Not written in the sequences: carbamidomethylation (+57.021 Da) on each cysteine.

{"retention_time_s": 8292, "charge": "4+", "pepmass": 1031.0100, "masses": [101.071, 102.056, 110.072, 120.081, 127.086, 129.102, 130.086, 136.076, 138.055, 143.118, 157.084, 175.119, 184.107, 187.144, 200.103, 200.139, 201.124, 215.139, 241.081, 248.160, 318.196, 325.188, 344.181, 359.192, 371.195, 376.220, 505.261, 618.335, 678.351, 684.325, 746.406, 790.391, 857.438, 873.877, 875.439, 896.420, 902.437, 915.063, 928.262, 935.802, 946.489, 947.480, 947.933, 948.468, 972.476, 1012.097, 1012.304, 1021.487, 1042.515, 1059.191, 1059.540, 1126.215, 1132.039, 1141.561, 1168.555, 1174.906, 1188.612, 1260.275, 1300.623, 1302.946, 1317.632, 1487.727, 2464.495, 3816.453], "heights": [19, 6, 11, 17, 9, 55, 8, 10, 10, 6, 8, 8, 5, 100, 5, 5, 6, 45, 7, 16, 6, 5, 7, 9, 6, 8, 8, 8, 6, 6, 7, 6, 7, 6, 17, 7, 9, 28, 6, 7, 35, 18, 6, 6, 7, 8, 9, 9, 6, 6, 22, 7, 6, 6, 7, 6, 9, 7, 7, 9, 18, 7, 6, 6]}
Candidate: TLEEEAKTHEAQIQEMRQKHSQAVEELAEQLEQTK with an M+1 precursor
Match confidence: very low
Lower-ranked matches: TLEEEAKTHEAQIQ[Deamidated]EMRQKHSQAVEELAEQLEQTK - very low; TLEEEAKTHEAQIQEMRQ[Deamidated]KHSQAVEELAEQLEQTK - very low; TLEEEAKTHEAQIQEMRQKHSQ[Deamidated]AVEELAEQLEQTK - very low
From protein: Myosin-9 (MYH9, P35579)
Residues: 1175-1209
Taxon: Homo sapiens
Neutral mass: 4120.011 Da (M+1 peak)
Ions assigned, assuming the first: [(101.071, "immonium Q"), (102.056, "immonium E"), (110.072, "immonium H"), (129.102, "y1-H2O"), (130.086, "y1-NH3"), (187.144, "a2"), (200.103, "internal AQ"), (200.139, "internal AK"), (215.139, "b2"), (248.160, "y2"), (344.181, "b3"), (359.192, "y3-NH3"), (371.195, "internal IQE"), (376.220, "y3"), (505.261, "y4"), (618.335, "y5"), (684.325, "b12^2"), (746.406, "y6"), (857.438, "y7-H2O"), (875.439, "y7"), (902.437, "b8"), (946.489, "y8"), (1021.487, "b9-H2O"), (1132.039, "b19-H2O^2"), (1168.555, "b10"), (1188.612, "y10"), (1300.623, "y11-NH3"), (1317.632, "y11")]

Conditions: Species sampled: Homo sapiens. Sample details: material: peripheral blood mononuclear cells; treatment: untreated control; extract: cytoplasmic proteins; method: LC-MS/MS, Q Exactive. Proteins were digested with trypsin. Fragmented by HCD.